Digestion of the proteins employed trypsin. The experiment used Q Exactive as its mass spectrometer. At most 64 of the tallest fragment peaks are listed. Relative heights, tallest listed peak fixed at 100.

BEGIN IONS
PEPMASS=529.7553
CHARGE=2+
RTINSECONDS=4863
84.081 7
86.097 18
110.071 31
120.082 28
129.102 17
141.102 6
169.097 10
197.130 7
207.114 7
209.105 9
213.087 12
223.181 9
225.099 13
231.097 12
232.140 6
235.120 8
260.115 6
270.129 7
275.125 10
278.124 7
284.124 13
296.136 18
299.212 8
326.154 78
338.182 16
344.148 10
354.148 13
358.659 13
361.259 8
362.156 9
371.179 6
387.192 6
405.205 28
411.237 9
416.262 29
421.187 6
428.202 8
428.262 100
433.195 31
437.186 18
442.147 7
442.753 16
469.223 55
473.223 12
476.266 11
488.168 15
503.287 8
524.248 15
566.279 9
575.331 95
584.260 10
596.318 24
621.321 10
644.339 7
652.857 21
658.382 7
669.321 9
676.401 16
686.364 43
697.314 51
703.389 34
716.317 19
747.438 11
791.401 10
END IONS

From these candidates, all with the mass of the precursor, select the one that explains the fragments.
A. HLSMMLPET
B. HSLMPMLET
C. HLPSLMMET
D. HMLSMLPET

HSLMPMLET, labeled B. The counts of b and y ions that match are 2 for A, 5 for B, 0 for C and 1 for D.

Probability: 0.95
Ion assignments:
m/z 225.099: b2
m/z 338.182: b3
m/z 469.223: b4
m/z 566.279: b5
m/z 697.314: b6
m/z 231.097: y2-H2O
m/z 669.321: a6
m/z 86.097: imm. L/I
m/z 110.071: imm. H